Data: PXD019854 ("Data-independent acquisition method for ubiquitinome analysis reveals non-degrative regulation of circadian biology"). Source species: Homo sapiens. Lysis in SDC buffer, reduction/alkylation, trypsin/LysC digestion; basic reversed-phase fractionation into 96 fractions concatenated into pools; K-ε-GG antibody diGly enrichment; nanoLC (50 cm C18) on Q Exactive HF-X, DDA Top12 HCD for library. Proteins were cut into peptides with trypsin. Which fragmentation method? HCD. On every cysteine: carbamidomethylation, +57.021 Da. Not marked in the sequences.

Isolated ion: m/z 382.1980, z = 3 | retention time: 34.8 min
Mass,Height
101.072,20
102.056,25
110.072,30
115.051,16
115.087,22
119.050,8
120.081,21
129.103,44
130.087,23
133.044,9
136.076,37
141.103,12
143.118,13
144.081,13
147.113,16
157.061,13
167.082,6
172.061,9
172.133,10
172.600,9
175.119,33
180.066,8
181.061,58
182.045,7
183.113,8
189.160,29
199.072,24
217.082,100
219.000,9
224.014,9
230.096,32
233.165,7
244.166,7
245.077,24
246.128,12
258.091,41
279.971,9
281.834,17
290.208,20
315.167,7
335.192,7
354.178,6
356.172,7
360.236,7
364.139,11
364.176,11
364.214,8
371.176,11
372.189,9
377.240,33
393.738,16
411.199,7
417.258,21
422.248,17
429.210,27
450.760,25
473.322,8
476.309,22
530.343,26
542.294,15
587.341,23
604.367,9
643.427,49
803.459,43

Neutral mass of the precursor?
Evaluating 3 × (m/z − 1.00728) gives 1143.572 Da.

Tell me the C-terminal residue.
Arginine (R)

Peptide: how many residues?
The peptide has 8 residues.

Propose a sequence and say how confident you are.
  DEPCLLK[+114.0429]R, high, 99%

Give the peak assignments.
175.119: y1
417.258: y2
530.343: y3
643.427: y4
803.459: y5
450.760: y6++
245.077: b2
217.082: a2
371.176: PCL internal
102.056: imm(E)
133.044: imm(C(cam))